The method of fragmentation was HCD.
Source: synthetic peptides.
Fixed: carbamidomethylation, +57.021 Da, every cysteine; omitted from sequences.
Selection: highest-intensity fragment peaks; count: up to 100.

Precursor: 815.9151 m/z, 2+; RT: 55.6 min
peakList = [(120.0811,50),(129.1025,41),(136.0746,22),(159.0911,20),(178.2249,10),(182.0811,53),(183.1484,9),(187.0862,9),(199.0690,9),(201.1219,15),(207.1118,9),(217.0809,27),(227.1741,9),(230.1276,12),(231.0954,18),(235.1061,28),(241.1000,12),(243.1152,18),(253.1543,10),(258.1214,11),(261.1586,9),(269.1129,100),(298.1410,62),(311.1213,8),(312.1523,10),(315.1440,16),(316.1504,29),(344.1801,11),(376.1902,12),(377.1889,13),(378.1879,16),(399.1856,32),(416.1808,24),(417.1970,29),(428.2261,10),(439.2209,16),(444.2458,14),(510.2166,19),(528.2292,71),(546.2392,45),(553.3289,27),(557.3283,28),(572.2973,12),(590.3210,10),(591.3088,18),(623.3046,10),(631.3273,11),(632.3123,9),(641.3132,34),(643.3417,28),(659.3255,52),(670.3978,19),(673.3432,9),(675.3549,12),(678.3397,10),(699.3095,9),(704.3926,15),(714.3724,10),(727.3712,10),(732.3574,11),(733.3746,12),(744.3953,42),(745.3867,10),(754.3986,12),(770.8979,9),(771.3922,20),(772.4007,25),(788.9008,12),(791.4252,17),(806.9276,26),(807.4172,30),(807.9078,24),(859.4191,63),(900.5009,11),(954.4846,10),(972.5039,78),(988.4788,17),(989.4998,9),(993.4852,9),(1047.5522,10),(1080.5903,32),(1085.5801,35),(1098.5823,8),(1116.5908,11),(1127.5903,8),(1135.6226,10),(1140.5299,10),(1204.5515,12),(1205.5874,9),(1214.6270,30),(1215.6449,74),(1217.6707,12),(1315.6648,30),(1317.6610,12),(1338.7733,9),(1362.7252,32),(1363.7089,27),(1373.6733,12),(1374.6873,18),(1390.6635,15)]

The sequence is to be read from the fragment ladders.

Precursor m/z 815.9151, charge 2+, neutral mass 1629.816 Da.

Beginning at water plus a proton (19.018), read the y ions from the C-terminus:
y1 182.0811: +163.0633 = Y
y2 269.1129: +87.0318 = S
y3 416.1808: +147.0679 = F
y5 643.3417: +227.1609 = maybe K + V; order not shown
y6 744.3953: +101.0536 = T
y7 859.4191: +115.0238 = D
y8 972.5039: +113.0848 = L/I
y9 1085.5801: +113.0762 = L/I
y10 1214.6270: +129.0469 = E
y11 1315.6648: +101.0378 = T
Remainder from the last y ion to MH+: 315.16 = unidentified residues

Start at 1.007 (a proton) and follow the b series from the N-terminus:
b2 217.0809: +216.0736 = maybe D + T, or E + S; order not shown
b3 316.1504: +99.0695 = V
b4 417.1970: +101.0466 = T
b5 546.2392: +129.0422 = E
b6 659.3255: +113.0863 = L/I
b7 772.4007: +113.0752 = L/I
b9 988.4788: +216.0781 = maybe D + T, or E + S; order not shown
b10 1116.5908: +128.1120 = K
b11 1215.6449: +99.0541 = V
b12 1362.7252: +147.0803 = F
Remainder from the last b ion to MH+ minus water: 250.09 = maybe S + Y; order not shown

The steps fix [gap 216.0736]VTELLDTKVFSY, where a mass stands for residues that they leave open. Mass does not tell L from I, so L stands for either.

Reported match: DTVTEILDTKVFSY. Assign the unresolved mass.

The gap of 216.0736 is DT, calculated 216.075.
Whole peptide: calculated 1629.814 Da, measured 1629.816.

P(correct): 0.99
Identified fragments:
y(1): 182.0811
y(2): 269.1129
y(3): 416.1808
y(5): 643.3417
y(6): 744.3953
y(7): 859.4191
y(8): 972.5039
y(9): 1085.5801
y(10): 1214.6270
y(11): 1315.6648
b(2): 217.0809
b(3): 316.1504
b(4): 417.1970
b(5): 546.2392
b(6): 659.3255
b(7): 772.4007
b(9): 988.4788
b(10): 1116.5908
b(11): 1215.6449
b(12): 1362.7252
y(6)-NH3: 727.3712
y(8)-H2O: 954.4846
b(2)-H2O: 199.0690
b(3)-H2O: 298.1410
b(4)-H2O: 399.1856
b(5)-H2O: 528.2292
b(6)-H2O: 641.3132
b(7)-H2O: 754.3986
b(10)-H2O: 1098.5823
b(12)-NH3(2+): 673.3432
a(6): 631.3273
internal-TV: 201.1219
internal-FS-CO: 207.1118
internal-IL: 227.1741
internal-TE: 231.0954
internal-FS: 235.1061
internal-TEI: 344.1801
internal-DTKV: 444.2458
imm. F: 120.0811
imm. Y: 136.0746